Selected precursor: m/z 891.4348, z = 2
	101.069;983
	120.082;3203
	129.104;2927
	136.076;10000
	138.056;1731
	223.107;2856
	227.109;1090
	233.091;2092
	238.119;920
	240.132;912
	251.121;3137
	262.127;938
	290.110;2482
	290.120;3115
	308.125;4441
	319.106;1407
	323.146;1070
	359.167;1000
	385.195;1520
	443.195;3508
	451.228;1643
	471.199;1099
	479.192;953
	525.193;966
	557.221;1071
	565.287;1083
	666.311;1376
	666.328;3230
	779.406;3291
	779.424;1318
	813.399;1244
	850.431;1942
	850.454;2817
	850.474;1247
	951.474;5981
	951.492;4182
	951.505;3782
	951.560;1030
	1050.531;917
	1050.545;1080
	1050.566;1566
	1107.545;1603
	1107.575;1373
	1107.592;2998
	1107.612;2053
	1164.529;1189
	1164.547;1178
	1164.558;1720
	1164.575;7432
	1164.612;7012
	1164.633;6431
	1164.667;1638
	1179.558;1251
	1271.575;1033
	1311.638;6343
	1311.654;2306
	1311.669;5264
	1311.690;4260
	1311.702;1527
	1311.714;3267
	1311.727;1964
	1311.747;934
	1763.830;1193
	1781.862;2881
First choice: YSGYFGGVTALSREQF
Posterior probability: 99%
Modifications: none
Explained intensity: 35%
Backbone bonds with an ion: 9 of 15
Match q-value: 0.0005
Protein: Beta-1,4-galactosyltransferase 4 (B4GALT4, O60513)
Residues: 228-243
Species: Homo sapiens
Neutral mass: 1780.855 Da
Interpreted peaks:
F immonium: 120.082
Y immonium: 136.076
a2: 223.107
b2-H2O: 233.091
b3-H2O: 290.110
b3: 308.125
y5: 666.328
y6: 779.406
y7: 850.431
y8: 951.492
y9: 1050.566
y10: 1107.575
y11: 1164.612
y12: 1311.669
p: 1781.862

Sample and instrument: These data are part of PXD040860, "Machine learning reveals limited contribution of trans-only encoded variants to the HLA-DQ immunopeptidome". The biological source of the sample is Homo sapiens. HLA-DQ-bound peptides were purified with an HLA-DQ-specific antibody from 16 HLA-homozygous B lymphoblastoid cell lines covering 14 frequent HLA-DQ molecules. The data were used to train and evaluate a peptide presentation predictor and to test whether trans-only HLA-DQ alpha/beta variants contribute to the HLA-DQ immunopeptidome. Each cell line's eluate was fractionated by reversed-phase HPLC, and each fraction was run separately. The workflow contained no protease digestion step. The measurements were made on TripleTOF 5600.